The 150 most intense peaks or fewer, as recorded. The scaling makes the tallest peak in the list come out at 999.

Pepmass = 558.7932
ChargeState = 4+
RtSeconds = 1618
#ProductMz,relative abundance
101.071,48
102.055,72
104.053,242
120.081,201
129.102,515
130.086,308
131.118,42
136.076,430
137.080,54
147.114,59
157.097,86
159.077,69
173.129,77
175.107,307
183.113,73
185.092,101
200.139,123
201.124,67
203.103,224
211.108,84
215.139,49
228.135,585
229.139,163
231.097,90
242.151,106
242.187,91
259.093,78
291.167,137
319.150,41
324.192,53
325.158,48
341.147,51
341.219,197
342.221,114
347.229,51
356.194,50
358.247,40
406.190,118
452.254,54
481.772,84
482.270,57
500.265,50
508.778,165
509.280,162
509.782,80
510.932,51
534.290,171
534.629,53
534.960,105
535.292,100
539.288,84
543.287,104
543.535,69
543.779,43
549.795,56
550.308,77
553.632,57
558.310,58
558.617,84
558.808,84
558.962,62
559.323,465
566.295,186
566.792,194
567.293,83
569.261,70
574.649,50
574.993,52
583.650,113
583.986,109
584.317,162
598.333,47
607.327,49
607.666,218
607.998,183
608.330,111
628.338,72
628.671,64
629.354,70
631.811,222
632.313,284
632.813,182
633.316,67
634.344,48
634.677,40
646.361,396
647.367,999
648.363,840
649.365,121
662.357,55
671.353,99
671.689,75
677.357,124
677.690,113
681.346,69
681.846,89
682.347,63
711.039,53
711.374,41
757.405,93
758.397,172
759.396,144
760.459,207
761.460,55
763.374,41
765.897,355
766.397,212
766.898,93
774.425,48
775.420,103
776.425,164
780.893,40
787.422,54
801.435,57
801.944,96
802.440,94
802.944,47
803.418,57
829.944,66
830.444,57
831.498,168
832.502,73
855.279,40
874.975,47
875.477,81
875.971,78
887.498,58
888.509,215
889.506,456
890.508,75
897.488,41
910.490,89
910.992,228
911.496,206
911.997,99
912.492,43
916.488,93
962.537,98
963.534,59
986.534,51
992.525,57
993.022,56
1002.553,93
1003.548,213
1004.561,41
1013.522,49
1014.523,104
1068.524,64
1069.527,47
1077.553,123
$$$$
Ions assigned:
102.055	Imm-E
104.053	Imm-M
129.102	y1-H2O
130.086	y1-NH3
147.114	y1
175.107	a2
185.092	b2-H2O
203.103	b2
291.167	y3
324.192	y6++
341.147	internal-PEN
406.190	y4
481.772	y9++
482.270	y9++ isotope
510.932	y14+++
534.290	y5
535.292	y5 isotope
539.288	y10++
553.632	y15+++
569.261	internal-PENID
634.344	y17+++
634.677	y17+++ isotope
647.367	y6
677.357	y18+++
677.690	y18+++ isotope
711.039	y19+++
711.374	y19+++ isotope
760.459	y7
761.460	y7 isotope
765.897	y14++
766.397	y14++ isotope
766.898	y14++ 2nd isotope
829.944	y15++
830.444	y15++ isotope
831.498	y8
832.502	y8 isotope
962.537	y9
963.534	y9 isotope
1077.553	y10
Interpretation: TTEELKPENIDMAIIKDSGK (0.99)
PTMs: none; Molecular formula: C95H162N24O35S; Share of listed intensity explained: 31%; Bond coverage: 14 of 19; Source protein: Proteasome subunit alpha (psmA, Q6M0L9); Observed mass: 2231.144 Da
Further peaks fit a co-eluting peptide: INLQPAMSLK (2+, m/z 557.82): b2 228.135, b3 341.219, y3 347.229, y6 646.361, y7 774.425

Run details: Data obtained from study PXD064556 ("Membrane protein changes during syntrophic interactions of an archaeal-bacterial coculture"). Species listed for the study: Nitratidesulfovibrio vulgaris str. Hildenborough and Methanococcus maripaludis S2. Conditions of this sample: treatment: monoculture; material: whole cells; medium: CCMA medium, anaerobic, 37 °C; time: stationary phase. Proteolytic enzyme: trypsin. Precursors were fragmented using HCD; instrument: Orbitrap Exploris 480.